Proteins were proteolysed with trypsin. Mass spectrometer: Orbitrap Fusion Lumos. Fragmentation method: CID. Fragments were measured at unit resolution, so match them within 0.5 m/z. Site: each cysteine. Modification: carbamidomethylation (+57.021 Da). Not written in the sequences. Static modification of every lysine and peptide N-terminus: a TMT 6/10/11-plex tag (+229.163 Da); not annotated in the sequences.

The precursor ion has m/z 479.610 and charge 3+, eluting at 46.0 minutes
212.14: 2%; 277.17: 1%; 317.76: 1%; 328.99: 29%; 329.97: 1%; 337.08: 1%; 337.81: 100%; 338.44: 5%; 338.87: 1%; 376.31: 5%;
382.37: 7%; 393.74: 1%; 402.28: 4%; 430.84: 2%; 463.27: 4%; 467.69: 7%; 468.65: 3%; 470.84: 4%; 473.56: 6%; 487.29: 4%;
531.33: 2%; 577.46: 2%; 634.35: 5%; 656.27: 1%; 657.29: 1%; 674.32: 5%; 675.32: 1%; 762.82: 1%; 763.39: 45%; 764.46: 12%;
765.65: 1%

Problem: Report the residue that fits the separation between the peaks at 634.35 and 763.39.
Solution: The difference is 129.04, which corresponds to glutamate (E), residue mass 129.04.

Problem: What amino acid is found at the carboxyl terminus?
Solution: Lysine (K)

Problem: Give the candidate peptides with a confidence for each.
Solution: GTVFEPNSK
Probability: 99%

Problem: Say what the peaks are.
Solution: y1 at 376.31, y2 at 463.27, y4 at 674.32, y4(2+) at 337.81, y5(2+) at 402.28, b3 at 487.29, b4 at 634.35, b5 at 763.39, b5(2+) at 382.37, b6(2+) at 430.84, y4-18(2+) or y4-17(2+) at 328.99, parent-18(3+) at 473.56, y4+i at 675.32, b5+i at 764.46

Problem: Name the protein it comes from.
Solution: Gamma-glutamyl kinase (proB, B1X3P3), residues 250 to 258.

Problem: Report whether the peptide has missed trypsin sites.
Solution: None.

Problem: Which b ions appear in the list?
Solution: b3, b4, b5 and b6.